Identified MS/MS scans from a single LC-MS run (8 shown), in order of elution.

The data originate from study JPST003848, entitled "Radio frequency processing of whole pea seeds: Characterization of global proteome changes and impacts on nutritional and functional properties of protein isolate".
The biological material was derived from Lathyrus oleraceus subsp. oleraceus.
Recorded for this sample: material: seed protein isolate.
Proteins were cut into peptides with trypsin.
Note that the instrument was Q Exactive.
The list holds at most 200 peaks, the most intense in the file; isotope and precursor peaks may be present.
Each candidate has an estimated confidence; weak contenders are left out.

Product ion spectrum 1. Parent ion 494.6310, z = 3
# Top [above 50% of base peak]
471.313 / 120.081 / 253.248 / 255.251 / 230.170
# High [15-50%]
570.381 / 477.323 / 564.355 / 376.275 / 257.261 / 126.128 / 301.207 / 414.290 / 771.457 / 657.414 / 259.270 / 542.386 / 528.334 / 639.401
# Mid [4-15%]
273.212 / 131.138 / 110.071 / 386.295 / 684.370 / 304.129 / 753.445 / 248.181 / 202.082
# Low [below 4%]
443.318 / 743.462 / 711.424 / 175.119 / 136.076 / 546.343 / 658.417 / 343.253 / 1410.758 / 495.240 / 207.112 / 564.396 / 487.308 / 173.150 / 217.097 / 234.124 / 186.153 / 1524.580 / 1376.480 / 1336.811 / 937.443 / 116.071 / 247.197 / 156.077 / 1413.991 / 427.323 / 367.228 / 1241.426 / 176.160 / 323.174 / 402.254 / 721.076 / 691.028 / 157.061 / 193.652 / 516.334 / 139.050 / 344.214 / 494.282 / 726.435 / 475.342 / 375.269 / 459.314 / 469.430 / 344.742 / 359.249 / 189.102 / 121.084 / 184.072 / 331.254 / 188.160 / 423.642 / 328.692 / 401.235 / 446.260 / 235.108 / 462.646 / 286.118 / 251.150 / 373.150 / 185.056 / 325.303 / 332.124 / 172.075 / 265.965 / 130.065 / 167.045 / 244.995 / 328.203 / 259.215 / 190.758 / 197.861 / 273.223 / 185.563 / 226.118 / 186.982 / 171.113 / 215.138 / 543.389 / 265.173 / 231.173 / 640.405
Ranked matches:
1. (+229.16)-AIGVSNFSTK(+229.16) [0.99]
Error: +3.8 ppm; Bonds covered: 9 of 9
Labelled peaks: 471.313 (b3) | 120.081 (immonium F) | 230.170 (intact tag) | 570.381 (b4) | 477.323 (y2) | 564.355 (y3) | 376.275 (y1) | 126.128 (reporter ion) | 301.207 (b1) | 414.290 (b2) | 771.457 (b6) | 657.414 (b5) | 542.386 (a4) | 639.401 (b5-H2O) | 273.212 (a1) | 131.138 (reporter ion) | 386.295 (a2) | 753.445 (b6-H2O) | 202.082 (internal-SN) | 443.318 (a3) | 743.462 (a6) | 711.424 (y4) | 546.343 (y3-H2O) | 658.417 (b5 iso1) | 207.112 (internal-FS-CO) | 217.097 (internal-FS-H2O) | 459.314 (y2-H2O) | 359.249 (y1-NH3) | 121.084 (immonium F iso1) | 184.072 (internal-SN-H2O) | 235.108 (internal-FS) | 171.113 (internal-IG) | 543.389 (a4 iso1) | 231.173 (intact tag iso1) | 640.405 (b5-H2O iso1)

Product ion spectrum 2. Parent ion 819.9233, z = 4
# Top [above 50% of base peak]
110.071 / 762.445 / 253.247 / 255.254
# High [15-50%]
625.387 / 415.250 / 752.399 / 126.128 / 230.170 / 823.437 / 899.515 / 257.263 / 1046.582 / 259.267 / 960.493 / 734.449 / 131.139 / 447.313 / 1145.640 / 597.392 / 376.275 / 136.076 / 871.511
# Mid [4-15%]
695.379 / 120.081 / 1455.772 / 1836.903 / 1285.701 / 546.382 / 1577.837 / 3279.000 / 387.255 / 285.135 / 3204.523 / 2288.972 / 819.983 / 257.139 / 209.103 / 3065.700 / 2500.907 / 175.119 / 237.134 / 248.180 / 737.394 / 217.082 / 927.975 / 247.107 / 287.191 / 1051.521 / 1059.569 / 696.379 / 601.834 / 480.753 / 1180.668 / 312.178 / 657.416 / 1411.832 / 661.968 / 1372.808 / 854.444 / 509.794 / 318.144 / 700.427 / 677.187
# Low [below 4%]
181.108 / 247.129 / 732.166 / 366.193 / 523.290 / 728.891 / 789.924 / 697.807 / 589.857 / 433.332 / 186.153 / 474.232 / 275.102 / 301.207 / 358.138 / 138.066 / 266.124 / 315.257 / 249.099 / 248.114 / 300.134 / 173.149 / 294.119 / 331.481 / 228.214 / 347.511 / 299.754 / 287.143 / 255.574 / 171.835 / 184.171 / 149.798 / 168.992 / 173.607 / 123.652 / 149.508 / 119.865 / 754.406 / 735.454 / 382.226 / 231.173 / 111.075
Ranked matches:
1. [+229.1629]-GQPIHHFVGTSTFSEYTVVHAGC[+45.9877]VAK[+229.1629] [0.90]
Labelled peaks: 110.071 (immonium H) | 762.445 (b5) | 625.387 (b4) | 415.250 (b2) | 752.399 (y5) | 126.128 (reporter ion) | 230.170 (intact tag) | 823.437 (y6) | 1046.582 (b7) | 960.493 (y7) | 734.449 (a5) | 131.139 (reporter ion) | 447.313 (y2) | 1145.640 (b8) | 597.392 (a4) | 376.275 (y1) | 136.076 (immonium Y) | 695.379 (y4) | 120.081 (immonium F) | 1285.701 (b10-H2O) | 546.382 (y3) | 387.255 (a2) | 285.135 (internal-HF) | 257.139 (internal-HF-CO) | 209.103 (internal-HA) | 237.134 (internal-VH) | 737.394 (b12-H2O^2) | 217.082 (internal-SE) | 927.975 (b15^2) | 287.191 (b1) | 1051.521 (b17-NH3^2) | 1059.569 (y8) | 696.379 (y4 iso1) | 601.834 (b9^2) | 480.753 (y7^2) | 854.444 (b14-H2O^2) | 181.108 (internal-HA-CO) | 266.124 (internal-HAG) | 735.454 (a5 iso1) | 231.173 (intact tag iso1) | 111.075 (immonium H iso1)

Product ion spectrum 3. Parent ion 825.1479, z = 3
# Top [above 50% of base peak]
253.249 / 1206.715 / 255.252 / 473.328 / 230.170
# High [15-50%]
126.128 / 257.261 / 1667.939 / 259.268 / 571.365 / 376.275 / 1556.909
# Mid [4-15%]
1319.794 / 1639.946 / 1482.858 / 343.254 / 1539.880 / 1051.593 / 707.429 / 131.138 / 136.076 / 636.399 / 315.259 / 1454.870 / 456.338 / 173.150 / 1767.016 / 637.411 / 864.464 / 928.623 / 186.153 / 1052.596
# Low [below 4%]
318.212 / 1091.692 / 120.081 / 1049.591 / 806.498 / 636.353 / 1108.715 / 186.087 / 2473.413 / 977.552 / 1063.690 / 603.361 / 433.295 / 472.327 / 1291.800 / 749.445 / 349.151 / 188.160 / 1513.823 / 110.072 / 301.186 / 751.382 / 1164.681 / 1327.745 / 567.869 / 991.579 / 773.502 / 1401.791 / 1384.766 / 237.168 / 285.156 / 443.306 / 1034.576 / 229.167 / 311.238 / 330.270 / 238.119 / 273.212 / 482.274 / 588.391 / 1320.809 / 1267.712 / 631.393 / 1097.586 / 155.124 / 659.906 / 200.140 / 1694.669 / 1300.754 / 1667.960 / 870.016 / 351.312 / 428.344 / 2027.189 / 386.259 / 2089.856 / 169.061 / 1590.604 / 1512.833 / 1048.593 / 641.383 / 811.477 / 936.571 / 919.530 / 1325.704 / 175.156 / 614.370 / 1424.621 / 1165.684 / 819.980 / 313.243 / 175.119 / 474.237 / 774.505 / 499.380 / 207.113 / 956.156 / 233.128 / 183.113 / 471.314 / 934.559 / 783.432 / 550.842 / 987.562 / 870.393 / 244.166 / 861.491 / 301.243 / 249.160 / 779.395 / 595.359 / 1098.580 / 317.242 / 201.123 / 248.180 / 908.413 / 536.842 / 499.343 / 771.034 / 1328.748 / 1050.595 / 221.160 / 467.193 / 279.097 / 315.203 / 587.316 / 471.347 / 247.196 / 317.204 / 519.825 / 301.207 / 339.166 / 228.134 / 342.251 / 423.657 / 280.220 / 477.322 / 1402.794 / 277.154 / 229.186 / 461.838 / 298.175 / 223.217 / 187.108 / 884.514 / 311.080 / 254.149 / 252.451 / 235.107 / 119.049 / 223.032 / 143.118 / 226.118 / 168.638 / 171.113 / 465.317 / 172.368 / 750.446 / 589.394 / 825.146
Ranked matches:
1. (+229.16)-LIDK(+229.16)YDLYGQVAYPK(+229.16) [0.99]
Error: -0.7 ppm; Bonds covered: 14 of 14
Labelled peaks: 1206.715 (b6) | 473.328 (y2) | 230.170 (intact tag) | 126.128 (reporter ion) | 1667.939 (b10) | 571.365 (b3) | 376.275 (y1) | 1319.794 (b7) | 1639.946 (a10) | 1482.858 (b8) | 343.254 (b1) | 1539.880 (b9) | 707.429 (y4) | 131.138 (reporter ion) | 136.076 (immonium Y) | 315.259 (a1) | 1454.870 (a8) | 456.338 (b2) | 1767.016 (b11) | 928.623 (b4) | 1091.692 (b5) | 1049.591 (b14^2) | 806.498 (y5) | 636.353 (internal-DK(+229.16)Y) | 186.087 (internal-GQ) | 1063.690 (a5) | 1291.800 (a7) | 749.445 (internal-IDK(+229.16)Y) | 349.151 (internal-YGQ) | 751.382 (internal-DK(+229.16)YD) | 991.579 (y7) | 237.168 (y2^2) | 285.156 (internal-GQV) | 1320.809 (b7 iso1) | 200.140 (internal-QV-CO) | 428.344 (a2) | 919.530 (b12^2) | 207.113 (internal-AY-CO) | 934.559 (y6) | 249.160 (internal-LY-CO) | 279.097 (internal-YD) | 228.134 (internal-QV) | 277.154 (internal-LY) | 235.107 (internal-AY) | 143.118 (internal-VA-CO) | 171.113 (internal-VA) | 750.446 (internal-IDK(+229.16)Y iso1) | 825.146 (precursor^3)

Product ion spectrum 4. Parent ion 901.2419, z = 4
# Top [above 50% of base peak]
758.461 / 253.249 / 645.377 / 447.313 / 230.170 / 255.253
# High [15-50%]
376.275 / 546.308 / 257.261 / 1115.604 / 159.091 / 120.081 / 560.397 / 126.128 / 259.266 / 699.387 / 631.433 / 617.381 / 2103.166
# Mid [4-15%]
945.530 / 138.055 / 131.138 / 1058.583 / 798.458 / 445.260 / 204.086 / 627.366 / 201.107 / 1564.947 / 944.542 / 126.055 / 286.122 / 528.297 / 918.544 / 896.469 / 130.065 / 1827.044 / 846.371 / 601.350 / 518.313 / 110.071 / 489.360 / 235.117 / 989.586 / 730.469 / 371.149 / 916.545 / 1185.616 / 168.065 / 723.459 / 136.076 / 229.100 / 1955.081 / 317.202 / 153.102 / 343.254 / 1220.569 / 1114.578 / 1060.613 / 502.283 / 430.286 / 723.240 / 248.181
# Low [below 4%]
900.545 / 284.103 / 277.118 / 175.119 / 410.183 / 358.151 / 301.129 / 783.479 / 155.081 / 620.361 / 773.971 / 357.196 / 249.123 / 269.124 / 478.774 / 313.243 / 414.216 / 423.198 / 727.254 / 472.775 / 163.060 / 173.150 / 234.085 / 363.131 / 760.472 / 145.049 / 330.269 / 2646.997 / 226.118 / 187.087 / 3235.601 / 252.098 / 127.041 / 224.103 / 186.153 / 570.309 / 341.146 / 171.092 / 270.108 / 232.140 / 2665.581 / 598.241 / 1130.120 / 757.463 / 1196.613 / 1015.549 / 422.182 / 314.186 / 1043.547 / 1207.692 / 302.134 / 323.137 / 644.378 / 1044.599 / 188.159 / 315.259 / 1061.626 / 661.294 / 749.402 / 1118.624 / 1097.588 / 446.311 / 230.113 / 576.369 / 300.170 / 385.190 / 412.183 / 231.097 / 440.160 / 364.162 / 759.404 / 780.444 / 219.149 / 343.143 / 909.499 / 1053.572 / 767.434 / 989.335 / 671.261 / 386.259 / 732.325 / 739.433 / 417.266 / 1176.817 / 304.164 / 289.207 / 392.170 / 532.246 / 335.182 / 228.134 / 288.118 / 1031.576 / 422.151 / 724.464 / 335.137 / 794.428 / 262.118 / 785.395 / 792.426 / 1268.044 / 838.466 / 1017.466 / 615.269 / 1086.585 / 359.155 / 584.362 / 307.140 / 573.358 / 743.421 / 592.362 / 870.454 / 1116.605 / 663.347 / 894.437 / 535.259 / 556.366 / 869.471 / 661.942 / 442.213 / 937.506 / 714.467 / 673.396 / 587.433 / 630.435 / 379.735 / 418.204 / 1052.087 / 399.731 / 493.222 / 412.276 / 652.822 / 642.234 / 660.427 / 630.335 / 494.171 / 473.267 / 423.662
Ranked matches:
1. (+229.16)-SQTVIWNGPMGVFEFDK(+229.16)FAAGTEAIAK(+229.16) [0.99]
Error: +3.5 ppm; Bonds covered: 21 of 26
Labelled peaks: 758.461 (b5) | 645.377 (b4) | 447.313 (y2) | 230.170 (intact tag) | 376.275 (y1) | 546.308 (b3) | 1115.604 (b8) | 159.091 (immonium W) | 120.081 (immonium F) | 560.397 (y3) | 126.128 (reporter ion) | 631.433 (y4) | 617.381 (a4) | 2103.166 (y15) | 131.138 (reporter ion) | 1058.583 (b7) | 445.260 (b2) | 627.366 (b4-H2O) | 201.107 (internal-PM-CO) | 1564.947 (y11) | 944.542 (b6) | 286.122 (internal-GPM) | 528.297 (b3-H2O) | 918.544 (y7) | 1827.044 (y13) | 518.313 (a3) | 989.586 (y8) | 730.469 (a5) | 916.545 (a6) | 229.100 (internal-PM) | 317.202 (b1) | 1060.613 (y9) | 430.286 (y2-NH3) | 277.118 (internal-FE) | 358.151 (internal-WNG) | 301.129 (internal-WN) | 155.081 (internal-GP) | 620.361 (internal-FDK(+229.16)) | 773.971 (y11-H2O^2) | 249.123 (internal-FE-CO) | 269.124 (internal-NGP) | 414.216 (internal-IWN) | 760.472 (y5) | 270.108 (internal-GTE-H2O) | 1130.120 (y17^2) | 1207.692 (y10) | 302.134 (internal-TEA) | 749.402 (internal-EFDK(+229.16)) | 1097.588 (b8-H2O) | 230.113 (internal-QT) | 576.369 (internal-K(+229.16)FA) | 300.170 (internal-IW) | 385.190 (internal-PMGV) | 231.097 (internal-TE) | 343.143 (internal-GPMG) | 767.434 (internal-FDK(+229.16)F) | 417.266 (a2) | 304.164 (internal-GVF) | 289.207 (a1) | 288.118 (internal-GTE) | 359.155 (internal-AGTE) | 1116.605 (b8 iso1) | 1052.087 (y15^2)

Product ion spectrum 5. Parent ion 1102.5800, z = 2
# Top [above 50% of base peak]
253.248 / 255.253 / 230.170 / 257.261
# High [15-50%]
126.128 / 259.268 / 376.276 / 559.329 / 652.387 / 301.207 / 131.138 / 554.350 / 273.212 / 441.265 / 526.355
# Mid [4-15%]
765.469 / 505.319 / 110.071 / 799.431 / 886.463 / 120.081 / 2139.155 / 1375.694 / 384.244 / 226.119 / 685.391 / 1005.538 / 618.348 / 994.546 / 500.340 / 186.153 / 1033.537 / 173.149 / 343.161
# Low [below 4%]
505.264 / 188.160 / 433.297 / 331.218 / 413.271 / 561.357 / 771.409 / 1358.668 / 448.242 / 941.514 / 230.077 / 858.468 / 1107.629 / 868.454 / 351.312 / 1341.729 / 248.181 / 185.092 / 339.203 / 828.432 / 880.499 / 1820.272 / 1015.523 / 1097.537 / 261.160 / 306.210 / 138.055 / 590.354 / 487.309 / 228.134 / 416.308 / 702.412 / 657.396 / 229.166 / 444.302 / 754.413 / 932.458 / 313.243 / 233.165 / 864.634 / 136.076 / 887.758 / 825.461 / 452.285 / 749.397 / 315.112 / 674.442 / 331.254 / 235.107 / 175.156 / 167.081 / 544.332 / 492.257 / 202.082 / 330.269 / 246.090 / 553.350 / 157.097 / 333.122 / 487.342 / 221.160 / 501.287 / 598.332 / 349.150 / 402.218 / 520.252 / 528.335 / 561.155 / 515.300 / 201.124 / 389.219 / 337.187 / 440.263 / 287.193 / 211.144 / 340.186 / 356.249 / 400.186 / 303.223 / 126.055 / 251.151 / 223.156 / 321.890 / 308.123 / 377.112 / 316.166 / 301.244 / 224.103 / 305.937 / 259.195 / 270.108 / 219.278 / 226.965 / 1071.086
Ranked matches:
1. (+229.16)-AM(+15.99)GIMNSFINDIFEK(+229.16) [0.99]
Error: +1.4 ppm; Bonds covered: 13 of 14
Labelled peaks: 230.170 (intact tag) | 126.128 (reporter ion) | 376.276 (y1) | 652.387 (y3) | 301.207 (b1) | 131.138 (reporter ion) | 554.350 (b4-CH4SO) | 273.212 (a1) | 441.265 (b3-CH4SO) | 765.469 (y4) | 505.319 (y2) | 799.431 (b6-CH4SO) | 886.463 (b7-CH4SO) | 120.081 (immonium F) | 1375.694 (b11-CH4SO) | 384.244 (b2-CH4SO) | 685.391 (b5-CH4SO) | 618.348 (b4) | 994.546 (y6) | 1033.537 (b8-CH4SO) | 505.264 (b3) | 448.242 (b2) | 1107.629 (y7) | 1341.729 (y9) | 880.499 (y5) | 1097.537 (b8) | 590.354 (a4) | 487.309 (y2-H2O) | 932.458 (b7-H2O) | 749.397 (b5)

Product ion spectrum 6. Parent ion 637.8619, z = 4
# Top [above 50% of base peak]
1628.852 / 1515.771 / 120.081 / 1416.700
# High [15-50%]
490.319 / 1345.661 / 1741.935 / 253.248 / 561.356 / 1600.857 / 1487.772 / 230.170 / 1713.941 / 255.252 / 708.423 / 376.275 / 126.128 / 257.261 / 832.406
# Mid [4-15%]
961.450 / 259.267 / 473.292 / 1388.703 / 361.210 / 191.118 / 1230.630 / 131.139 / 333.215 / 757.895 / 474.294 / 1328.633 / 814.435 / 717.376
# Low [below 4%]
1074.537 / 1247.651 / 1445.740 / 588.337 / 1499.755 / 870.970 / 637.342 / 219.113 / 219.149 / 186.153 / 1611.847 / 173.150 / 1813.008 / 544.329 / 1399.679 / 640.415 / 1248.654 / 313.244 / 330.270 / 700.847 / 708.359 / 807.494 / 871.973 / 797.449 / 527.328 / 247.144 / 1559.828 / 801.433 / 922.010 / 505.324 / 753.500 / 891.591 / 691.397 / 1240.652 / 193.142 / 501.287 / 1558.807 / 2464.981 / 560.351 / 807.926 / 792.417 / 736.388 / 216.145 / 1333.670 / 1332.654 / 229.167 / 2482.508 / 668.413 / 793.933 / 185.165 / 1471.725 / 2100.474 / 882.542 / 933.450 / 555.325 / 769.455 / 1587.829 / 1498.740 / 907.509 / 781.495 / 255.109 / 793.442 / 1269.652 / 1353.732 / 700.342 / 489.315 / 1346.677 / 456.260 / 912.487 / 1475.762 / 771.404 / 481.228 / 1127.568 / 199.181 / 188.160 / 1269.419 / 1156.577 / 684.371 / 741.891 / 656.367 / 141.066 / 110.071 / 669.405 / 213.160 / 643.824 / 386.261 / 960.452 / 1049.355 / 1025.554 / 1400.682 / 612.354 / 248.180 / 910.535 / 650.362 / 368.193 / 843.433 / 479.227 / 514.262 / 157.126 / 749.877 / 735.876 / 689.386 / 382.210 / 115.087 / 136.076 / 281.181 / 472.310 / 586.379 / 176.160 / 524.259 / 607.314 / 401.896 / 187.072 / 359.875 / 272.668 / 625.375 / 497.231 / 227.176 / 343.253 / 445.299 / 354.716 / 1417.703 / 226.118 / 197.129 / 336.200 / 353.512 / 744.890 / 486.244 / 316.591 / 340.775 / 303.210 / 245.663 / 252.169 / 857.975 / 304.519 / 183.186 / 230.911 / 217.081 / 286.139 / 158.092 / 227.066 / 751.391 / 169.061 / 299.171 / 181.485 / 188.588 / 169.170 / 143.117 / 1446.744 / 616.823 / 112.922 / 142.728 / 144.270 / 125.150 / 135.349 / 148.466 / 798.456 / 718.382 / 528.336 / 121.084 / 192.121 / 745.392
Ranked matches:
1. (+229.16)-MLNEDELRDAVLLVFANK(+229.16) [0.99]
Error: +1.9 ppm; Bonds covered: 16 of 17
Labelled peaks: 1628.852 (b12) | 1515.771 (b11) | 120.081 (immonium F) | 1416.700 (b10) | 490.319 (y2) | 1345.661 (b9) | 1741.935 (b13) | 561.356 (y3) | 1600.857 (a12) | 1487.772 (a11) | 230.170 (intact tag) | 1713.941 (a13) | 708.423 (y4) | 376.275 (y1) | 126.128 (reporter ion) | 832.406 (b5) | 961.450 (b6) | 473.292 (y2-NH3) | 1388.703 (a10) | 361.210 (b1) | 191.118 (internal-FA-CO) | 1230.630 (b8) | 131.139 (reporter ion) | 333.215 (a1) | 474.294 (y2-NH3 iso1) | 1328.633 (b9-NH3) | 717.376 (b4) | 1074.537 (b7) | 588.337 (b3) | 219.113 (internal-FA) | 219.149 (internal-VF-CO) | 544.329 (y3-NH3) | 1399.679 (b10-NH3) | 807.494 (y5) | 247.144 (internal-VF) | 691.397 (y4-NH3) | 185.165 (internal-VL-CO) | 933.450 (a6) | 1498.740 (b11-NH3) | 912.487 (b14-NH3^2) | 199.181 (internal-LL-CO) | 213.160 (internal-VL) | 1400.682 (b10-NH3 iso1) | 514.262 (internal-DELR) | 749.877 (b11-NH3^2) | 689.386 (a4) | 281.181 (y3^2) | 472.310 (y2-H2O) | 607.314 (b8-NH3^2) | 187.072 (internal-DA) | 272.668 (y3-NH3^2) | 227.176 (internal-LL) | 354.716 (y4^2) | 1417.703 (b10 iso1) | 245.663 (y2^2) | 286.139 (internal-DAV) | 718.382 (b4 iso1) | 121.084 (immonium F iso1) | 192.121 (internal-FA-CO iso1)

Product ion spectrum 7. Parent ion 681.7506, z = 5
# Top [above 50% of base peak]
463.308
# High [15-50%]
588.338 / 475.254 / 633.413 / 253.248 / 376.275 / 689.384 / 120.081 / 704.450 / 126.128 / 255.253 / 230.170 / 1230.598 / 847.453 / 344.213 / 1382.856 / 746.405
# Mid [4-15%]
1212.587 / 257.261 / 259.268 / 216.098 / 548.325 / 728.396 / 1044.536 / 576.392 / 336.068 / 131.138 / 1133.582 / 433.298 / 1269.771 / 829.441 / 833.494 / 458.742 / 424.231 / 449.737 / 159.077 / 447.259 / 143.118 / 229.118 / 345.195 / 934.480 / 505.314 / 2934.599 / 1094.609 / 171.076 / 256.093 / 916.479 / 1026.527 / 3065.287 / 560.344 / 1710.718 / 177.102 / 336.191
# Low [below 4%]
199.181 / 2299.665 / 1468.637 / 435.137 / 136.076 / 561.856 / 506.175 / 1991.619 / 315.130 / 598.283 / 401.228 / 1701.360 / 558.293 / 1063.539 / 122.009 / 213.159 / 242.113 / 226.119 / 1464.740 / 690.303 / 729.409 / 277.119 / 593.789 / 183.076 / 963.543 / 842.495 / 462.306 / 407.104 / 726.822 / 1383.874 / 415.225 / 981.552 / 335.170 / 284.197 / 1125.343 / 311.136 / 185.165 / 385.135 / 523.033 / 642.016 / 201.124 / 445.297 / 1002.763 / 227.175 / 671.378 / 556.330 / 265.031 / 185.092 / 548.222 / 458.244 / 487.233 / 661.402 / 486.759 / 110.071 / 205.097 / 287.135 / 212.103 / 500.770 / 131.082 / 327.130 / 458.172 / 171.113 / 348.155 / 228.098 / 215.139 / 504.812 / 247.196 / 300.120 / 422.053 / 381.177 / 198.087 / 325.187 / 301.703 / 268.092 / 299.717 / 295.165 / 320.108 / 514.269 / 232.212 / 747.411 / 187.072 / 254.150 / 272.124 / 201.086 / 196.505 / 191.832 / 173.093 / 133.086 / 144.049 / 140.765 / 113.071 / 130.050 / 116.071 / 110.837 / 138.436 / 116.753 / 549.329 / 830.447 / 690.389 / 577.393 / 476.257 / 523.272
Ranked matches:
1. [+229.1629]-NMITGTSQADC[+45.9877]AVLIIDSTTGGFEAGISK[+229.1629] [0.90]
Labelled peaks: 463.308 (y2) | 588.338 (b3) | 475.254 (b2) | 633.413 (y4) | 376.275 (y1) | 689.384 (b4) | 120.081 (immonium F) | 704.450 (y5) | 126.128 (reporter ion) | 230.170 (intact tag) | 1230.598 (b10-H2O) | 847.453 (b6) | 344.213 (b1) | 746.405 (b5) | 216.098 (internal-SQ) | 728.396 (b5-H2O) | 1044.536 (b8-H2O) | 576.392 (y3) | 336.068 (internal-ADC[+45.9877]) | 131.138 (reporter ion) | 1133.582 (b9) | 829.441 (b6-H2O) | 833.494 (y6) | 159.077 (internal-TG) | 447.259 (a2) | 143.118 (internal-AV-CO) | 229.118 (internal-ID) | 934.480 (b7) | 1094.609 (y9) | 916.479 (b7-H2O) | 560.344 (a3) | 177.102 (internal-GF-CO) | 199.181 (internal-LI-CO) | 1468.637 (b12) | 435.137 (internal-DC[+45.9877]AV) | 315.130 (internal-QAD) | 213.159 (internal-VL) | 277.119 (internal-FE) | 183.076 (internal-EA-H2O) | 963.543 (y7-NH3) | 407.104 (internal-ADC[+45.9877]A) | 284.197 (internal-AVL) | 185.165 (internal-VL-CO) | 201.124 (internal-IS) | 445.297 (y2-H2O) | 227.175 (internal-LI) | 671.378 (b4-H2O) | 265.031 (internal-DC[+45.9877]) | 205.097 (internal-GF) | 287.135 (internal-SQA) | 131.082 (internal-TG-CO) | 171.113 (internal-AV) | 348.155 (internal-FEA) | 215.139 (internal-IT) | 198.087 (internal-SQ-H2O) | 320.108 (internal-C[+45.9877]AV) | 747.411 (b5 iso1) | 187.072 (internal-AD) | 201.086 (internal-EA) | 173.093 (internal-EA-CO) | 830.447 (b6-H2O iso1) | 690.389 (b4 iso1) | 577.393 (y3 iso1) | 476.257 (b2 iso1)

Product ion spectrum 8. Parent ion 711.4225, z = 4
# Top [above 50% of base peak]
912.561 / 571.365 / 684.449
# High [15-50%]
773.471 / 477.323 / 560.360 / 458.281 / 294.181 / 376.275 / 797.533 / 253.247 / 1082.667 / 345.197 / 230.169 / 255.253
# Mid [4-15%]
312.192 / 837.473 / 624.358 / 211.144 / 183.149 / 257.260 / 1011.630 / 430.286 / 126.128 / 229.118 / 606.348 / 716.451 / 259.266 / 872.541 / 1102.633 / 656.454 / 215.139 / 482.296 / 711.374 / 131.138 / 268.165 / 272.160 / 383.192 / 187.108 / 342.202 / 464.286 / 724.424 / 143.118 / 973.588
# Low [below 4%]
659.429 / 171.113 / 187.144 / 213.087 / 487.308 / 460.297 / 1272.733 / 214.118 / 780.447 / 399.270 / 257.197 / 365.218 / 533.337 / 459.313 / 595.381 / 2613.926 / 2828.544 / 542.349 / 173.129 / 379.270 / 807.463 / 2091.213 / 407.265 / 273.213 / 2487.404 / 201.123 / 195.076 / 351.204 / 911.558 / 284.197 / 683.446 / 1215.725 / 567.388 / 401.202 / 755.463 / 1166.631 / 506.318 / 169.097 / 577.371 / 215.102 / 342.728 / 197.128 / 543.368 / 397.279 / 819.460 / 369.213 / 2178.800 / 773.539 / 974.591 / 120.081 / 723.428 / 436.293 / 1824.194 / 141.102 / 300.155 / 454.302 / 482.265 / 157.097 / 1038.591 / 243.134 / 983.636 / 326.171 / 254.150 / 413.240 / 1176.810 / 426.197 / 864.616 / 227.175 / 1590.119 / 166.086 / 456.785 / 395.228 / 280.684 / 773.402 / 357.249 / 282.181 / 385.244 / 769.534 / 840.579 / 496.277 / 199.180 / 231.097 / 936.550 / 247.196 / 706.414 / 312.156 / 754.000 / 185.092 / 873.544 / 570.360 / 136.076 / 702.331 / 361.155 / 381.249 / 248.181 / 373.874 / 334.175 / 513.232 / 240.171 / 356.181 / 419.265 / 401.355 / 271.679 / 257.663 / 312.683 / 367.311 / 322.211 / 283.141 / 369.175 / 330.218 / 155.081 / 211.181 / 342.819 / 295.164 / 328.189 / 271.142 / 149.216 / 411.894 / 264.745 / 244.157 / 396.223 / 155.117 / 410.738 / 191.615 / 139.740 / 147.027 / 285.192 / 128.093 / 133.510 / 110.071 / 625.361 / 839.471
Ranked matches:
1. (+229.16)-DILLLDVAPLTLGIETVGGVM(+15.99)TK(+229.16) [0.99]
Error: +2.3 ppm; Bonds covered: 15 of 22
Labelled peaks: 912.561 (b6) | 571.365 (b3) | 684.449 (b4) | 773.471 (y6-CH4SO) | 477.323 (y2) | 560.360 (y3-CH4SO) | 458.281 (b2) | 294.181 (internal-PLT-H2O) | 376.275 (y1) | 797.533 (b5) | 1082.667 (b8) | 345.197 (b1) | 230.169 (intact tag) | 312.192 (internal-PLT) | 837.473 (y6) | 624.358 (y3) | 211.144 (internal-PL) | 183.149 (internal-PL-CO) | 1011.630 (b7) | 430.286 (a2) | 126.128 (reporter ion) | 229.118 (internal-LD) | 606.348 (y3-H2O) | 716.451 (y5-CH4SO) | 872.541 (y7-CH4SO) | 1102.633 (y9-CH4SO) | 656.454 (a4) | 215.139 (internal-LT) | 482.296 (internal-PLTLG) | 131.138 (reporter ion) | 268.165 (internal-VAP) | 272.160 (internal-TLG) | 383.192 (internal-DVAP) | 187.108 (internal-DV-CO) | 342.202 (internal-LLD) | 143.118 (internal-VA-CO) | 973.588 (y8-CH4SO) | 659.429 (y4-CH4SO) | 171.113 (internal-VA) | 187.144 (internal-LT-CO) | 213.087 (internal-ET-H2O) | 460.297 (y2-NH3) | 1272.733 (y11-CH4SO) | 214.118 (internal-VGG) | 780.447 (y5) | 459.313 (y2-H2O) | 595.381 (internal-PLTLGI) | 173.129 (internal-TV-CO) | 201.123 (internal-TV) | 284.197 (internal-LGI) | 401.202 (internal-GIET) | 1166.631 (y9) | 169.097 (internal-AP) | 215.102 (internal-DV) | 197.128 (internal-LT-H2O) | 543.368 (a3) | 819.460 (y6-H2O) | 974.591 (y8-CH4SO iso1) | 723.428 (y4) | 141.102 (internal-AP-CO) | 300.155 (internal-GIE) | 157.097 (internal-VG) | 243.134 (internal-IE) | 983.636 (a7) | 254.150 (internal-TLG-H2O) | 413.240 (internal-LGIE) | 227.175 (internal-IL) | 280.684 (y3-CH4SO^2) | 282.181 (internal-APL) | 385.244 (internal-LTLG) | 769.534 (a5) | 199.180 (internal-IL-CO) | 231.097 (internal-ET) | 873.544 (y7-CH4SO iso1) | 361.155 (internal-GGVM(+15.99)) | 381.249 (internal-VAPL) | 312.683 (y3^2) | 328.189 (internal-LDV) | 625.361 (y3 iso1)